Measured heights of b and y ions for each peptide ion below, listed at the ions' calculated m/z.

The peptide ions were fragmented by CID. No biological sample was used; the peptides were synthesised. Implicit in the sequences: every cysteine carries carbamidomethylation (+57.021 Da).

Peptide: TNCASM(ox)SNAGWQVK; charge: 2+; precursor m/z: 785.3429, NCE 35
- 246.1812 (12) [y2];
- 374.2398 (41) [y3];
- 376.1285 (10) [b3];
- 445.2299 (4) [y8++];
- 447.1656 (5) [b4];
- 518.7477 (1) [y9++];
- 534.1977 (3) [b5];
- 560.3191 (20) [y4];
- 562.2637 (2) [y10++];
- 617.3406 (50) [y5];
- 677.7975 (72) [y12++];
- 681.2331 (12) [b6];
- 688.3777 (30) [y6];
- 734.8190 (7) [y13++];
- 768.2651 (100) [b7];
- 802.4206 (18) [y7];
- 882.3080 (10) [b8];
- 889.4526 (41) [y8];
- 953.3452 (15) [b9];
- 1010.3666 (5) [b10];
- 1036.4880 (20) [y9];
- 1123.5200 (49) [y10];
- 1194.5571 (18) [y11];
- 1196.4459 (33) [b11];
- 1324.5045 (18) [b12];
- 1354.5879 (9) [y12];
- 1423.5729 (28) [b13]

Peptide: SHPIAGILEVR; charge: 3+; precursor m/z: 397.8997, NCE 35
- 175.1190 (5) [y1];
- 202.1186 (3) [y3++];
- 225.0982 (1) [b2];
- 253.6397 (1) [b5++];
- 258.6606 (90) [y4++];
- 274.1874 (28) [y2];
- 282.1505 (2) [b6++];
- 315.2027 (8) [y5++];
- 322.1510 (1) [b3];
- 338.6925 (94) [b7++];
- 343.7134 (8) [y6++];
- 379.2320 (3) [y7++];
- 403.2299 (62) [y3];
- 435.2350 (1) [b4];
- 459.7558 (24) [b9++];
- 484.3004 (4) [y9++];
- 506.2722 (13) [b5];
- 509.2900 (4) [b10++];
- 516.3140 (100) [y4];
- 563.2936 (41) [b6];
- 629.3981 (1) [y5];
- 676.3777 (68) [b7];
- 686.4196 (1) [y6];
- 757.4567 (1) [y7];
- 789.4617 (2) [b8];
- 918.5043 (1) [b9]

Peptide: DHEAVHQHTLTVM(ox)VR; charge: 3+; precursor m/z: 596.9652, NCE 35
- 175.1190 (11) [y1];
- 211.1150 (1) [y3++];
- 227.0901 (5) [b4++];
- 253.0931 (34) [b2];
- 274.1874 (4) [y2];
- 311.1731 (4) [y5++];
- 345.1537 (3) [b6++];
- 382.1357 (18) [b3];
- 409.1830 (10) [b7++];
- 421.2228 (8) [y3];
- 453.1729 (26) [b4];
- 477.7125 (47) [b8++];
- 486.7684 (47) [y8++];
- 520.2912 (35) [y4];
- 528.2363 (33) [b9++];
- 550.7977 (25) [y9++];
- 552.2413 (100) [b5];
- 584.7783 (53) [b10++];
- 619.3271 (33) [y10++];
- 621.3389 (34) [y5];
- 635.3022 (14) [b11++];
- 668.8613 (17) [y11++];
- 684.8364 (4) [b12++];
- 689.3002 (20) [b6];
- 704.3799 (59) [y12++];
- 734.4229 (50) [y6];
- 758.3541 (9) [b13++];
- 768.9012 (91) [y13++];
- 807.8883 (23) [b14++];
- 817.3588 (23) [b7];
- 835.4706 (36) [y7];
- 837.4307 (7) [y14++];
- 954.4177 (7) [b8];
- 972.5295 (9) [y8];
- 1055.4653 (1) [b9];
- 1100.5881 (1) [y9];
- 1168.5494 (1) [b10];
- 1368.6655 (1) [b12]

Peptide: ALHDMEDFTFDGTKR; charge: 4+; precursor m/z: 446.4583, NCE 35
- 135.4254 (1) [y3+++];
- 152.1106 (1) [y2++];
- 154.4325 (1) [y4+++];
- 175.1190 (4) [y1];
- 185.1284 (4) [b2];
- 202.6344 (1) [y3++];
- 219.1108 (2) [b4++];
- 231.1452 (5) [y4++];
- 275.4802 (1) [y7+++];
- 284.6310 (2) [b5++];
- 288.6586 (3) [y5++];
- 303.2139 (3) [y2];
- 322.1874 (1) [b3];
- 324.5030 (11) [y8+++];
- 349.1523 (19) [b6++];
- 362.1928 (24) [y6++];
- 362.8453 (24) [y9+++];
- 404.2616 (5) [y3];
- 406.6658 (15) [b7++];
- 412.7167 (58) [y7++];
- 437.2143 (100) [b4];
- 461.2831 (2) [y4];
- 480.2000 (7) [b8++];
- 486.2509 (38) [y8++];
- 530.7239 (5) [b9++];
- 536.9048 (2) [b14+++];
- 543.7643 (49) [y9++];
- 568.2548 (16) [b5];
- 571.2630 (3) [y14+++];
- 576.3100 (11) [y5];
- 604.2581 (2) [b10++];
- 608.2856 (7) [y10++];
- 661.7715 (1) [b11++];
- 690.2823 (1) [b12++];
- 697.2974 (5) [b6];
- 723.3784 (2) [y6];
- 731.3194 (1) [y12++];
- 804.8536 (1) [b14++];
- 812.3243 (7) [b7];
- 856.3909 (1) [y14++];
- 959.3928 (1) [b8];
- 971.4945 (1) [y8];
- 1060.4404 (1) [b9]

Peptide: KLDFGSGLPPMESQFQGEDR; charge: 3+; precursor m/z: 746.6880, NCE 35
- 242.1863 (3) [b2];
- 281.1552 (1) [b5++];
- 290.1459 (3) [y2];
- 353.1819 (1) [b7++];
- 357.2133 (3) [b3];
- 376.1721 (4) [y6++];
- 419.1885 (4) [y3];
- 440.2014 (1) [y7++];
- 458.2504 (6) [b9++];
- 476.2100 (27) [y4];
- 483.7174 (7) [y8++];
- 504.2816 (7) [b4];
- 506.7767 (7) [b10++];
- 548.2387 (4) [y9++];
- 561.3031 (4) [b5];
- 572.2970 (10) [b11++];
- 604.2686 (26) [y5];
- 613.7590 (8) [y10++];
- 636.8183 (12) [b12++];
- 648.3351 (10) [b6];
- 662.2853 (9) [y11++];
- 680.3343 (14) [b13++];
- 705.3566 (11) [b7];
- 710.8117 (98) [y12++];
- 751.3369 (7) [y6];
- 767.3538 (3) [y13++];
- 795.8645 (3) [y14++];
- 817.8978 (19) [b15++];
- 818.4407 (100) [b8];
- 839.3805 (7) [y15++];
- 867.8912 (4) [y16++];
- 879.3955 (11) [y7];
- 881.9271 (22) [b16++];
- 910.4378 (9) [b17++];
- 915.4935 (6) [b9];
- 941.4254 (5) [y17++];
- 966.4276 (15) [y8];
- 974.9591 (5) [b18++];
- 998.9389 (5) [y18++];
- 1012.5462 (3) [b10];
- 1032.4725 (5) [b19++];
- 1055.4810 (8) [y19++];
- 1095.4701 (3) [y9];
- 1143.5867 (5) [b11];
- 1226.5106 (1) [y10];
- 1272.6293 (4) [b12];
- 1323.5634 (2) [y11];
- 1420.6162 (1) [y12];
- 1487.7198 (1) [b14];
- 1533.7002 (1) [y13];
- 1590.7217 (1) [y14];
- 1634.7883 (1) [b15]

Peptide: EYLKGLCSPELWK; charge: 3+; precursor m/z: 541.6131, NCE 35
- 288.1630 (1) [y4++];
- 293.1132 (1) [b2];
- 296.1605 (1) [b5++];
- 333.1921 (6) [y2];
- 336.6894 (37) [y5++];
- 380.2054 (12) [y6++];
- 432.7178 (8) [b7++];
- 446.2762 (6) [y3];
- 460.2207 (45) [y7++];
- 476.2339 (8) [b8++];
- 524.7603 (13) [b9++];
- 545.2735 (7) [y9++];
- 575.3188 (3) [y4];
- 589.2816 (1) [b10++];
- 591.3137 (3) [b5];
- 609.3210 (36) [y10++];
- 645.8235 (4) [b11++];
- 665.8630 (13) [y11++];
- 672.3715 (100) [y5];
- 704.3978 (4) [b6];
- 738.8632 (16) [b12++];
- 747.3947 (17) [y12++];
- 759.4036 (40) [y6];
- 864.4284 (9) [b7];
- 919.4342 (12) [y7];
- 951.4604 (2) [b8];
- 1089.5398 (1) [y9];
- 1177.5558 (1) [b10]

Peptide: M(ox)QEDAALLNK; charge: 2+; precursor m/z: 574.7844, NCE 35
- 261.1557 (26) [y2];
- 276.1013 (27) [b2];
- 315.2027 (1) [y6++];
- 374.2398 (46) [y3];
- 405.1439 (23) [b3];
- 437.2375 (2) [y8++];
- 487.3239 (34) [y4];
- 501.2667 (2) [y9++];
- 520.1708 (19) [b4];
- 558.3610 (36) [y5];
- 591.2079 (6) [b5];
- 629.3981 (27) [y6];
- 662.2450 (14) [b6];
- 744.4250 (78) [y7];
- 775.3291 (28) [b7];
- 873.4677 (100) [y8];
- 888.4131 (23) [b8];
- 1001.5262 (7) [y9];
- 1002.4561 (8) [b9]

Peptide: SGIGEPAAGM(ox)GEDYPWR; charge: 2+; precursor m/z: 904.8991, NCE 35
- 258.1448 (1) [b3];
- 315.1663 (2) [b4];
- 361.1983 (1) [y2];
- 444.2089 (15) [b5];
- 458.2510 (31) [y3];
- 535.2240 (1) [y8++];
- 541.2617 (1) [b6];
- 599.2533 (1) [y10++];
- 612.2988 (7) [b7];
- 621.3143 (33) [y4];
- 634.7719 (1) [y11++];
- 683.2982 (100) [y12++];
- 683.3359 (100) [b8];
- 736.3413 (7) [y5];
- 740.3574 (2) [b9];
- 747.8195 (2) [y13++];
- 776.3303 (17) [y14++];
- 832.8723 (9) [y15++];
- 861.3831 (1) [y16++];
- 865.3839 (2) [y6];
- 887.3928 (10) [b10];
- 922.4053 (14) [y7];
- 944.4142 (2) [b11];
- 1069.4408 (5) [y8];
- 1073.4568 (5) [b12];
- 1126.4623 (36) [y9];
- 1188.4838 (17) [b13];
- 1197.4994 (19) [y10];
- 1268.5365 (2) [y11];
- 1351.5471 (19) [b14];
- 1365.5892 (100) [y12];
- 1448.5999 (1) [b15];
- 1494.6318 (1) [y13];
- 1551.6533 (3) [y14];
- 1634.6792 (4) [b16]

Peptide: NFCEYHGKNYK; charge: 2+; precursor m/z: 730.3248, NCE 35
- 262.1186 (13) [b2];
- 305.1714 (1) [y5++];
- 310.1761 (16) [y2];
- 422.1493 (17) [b3];
- 424.2191 (32) [y3];
- 426.1607 (1) [b6++];
- 455.2325 (2) [y7++];
- 518.7189 (3) [b8++];
- 551.1918 (14) [b4];
- 552.3140 (15) [y4];
- 575.7404 (12) [b9++];
- 599.7691 (100) [y9++];
- 609.3355 (83) [y5];
- 657.2720 (44) [b10++];
- 673.3033 (58) [y10++];
- 714.2552 (14) [b5];
- 746.3944 (49) [y6];
- 851.3141 (49) [b6];
- 908.3356 (13) [b7];
- 909.4577 (58) [y7];
- 1036.4305 (46) [b8];
- 1038.5004 (34) [y8];
- 1150.4735 (9) [b9];
- 1198.5310 (44) [y9];
- 1313.5367 (23) [b10];
- 1345.5994 (1) [y10]

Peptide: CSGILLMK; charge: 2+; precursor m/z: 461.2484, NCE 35
- 147.1128 (10) [y1];
- 248.0699 (28) [b2];
- 278.1533 (28) [y2];
- 305.0914 (12) [b3];
- 309.2064 (1) [y5++];
- 381.2331 (1) [y7++];
- 391.2374 (28) [y3];
- 418.1755 (15) [b4];
- 504.3214 (49) [y4];
- 531.2595 (8) [b5];
- 617.4055 (15) [y5];
- 644.3436 (13) [b6];
- 674.4269 (100) [y6];
- 761.4590 (17) [y7];
- 775.3841 (10) [b7]

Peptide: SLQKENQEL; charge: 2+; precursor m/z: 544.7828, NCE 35
- 201.1234 (21) [b2];
- 229.1421 (1) [b4++];
- 261.1445 (12) [y2];
- 293.6634 (1) [b5++];
- 329.1819 (12) [b3];
- 389.2031 (8) [y3];
- 414.7141 (11) [b7++];
- 444.7247 (72) [y7++];
- 457.2769 (8) [b4];
- 479.2354 (100) [b8++];
- 501.2667 (6) [y8++];
- 503.2460 (12) [y4];
- 586.3195 (14) [b5];
- 632.2886 (8) [y5];
- 700.3624 (13) [b6];
- 760.3835 (37) [y6];
- 828.4210 (45) [b7];
- 888.4421 (54) [y7];
- 957.4636 (11) [b8]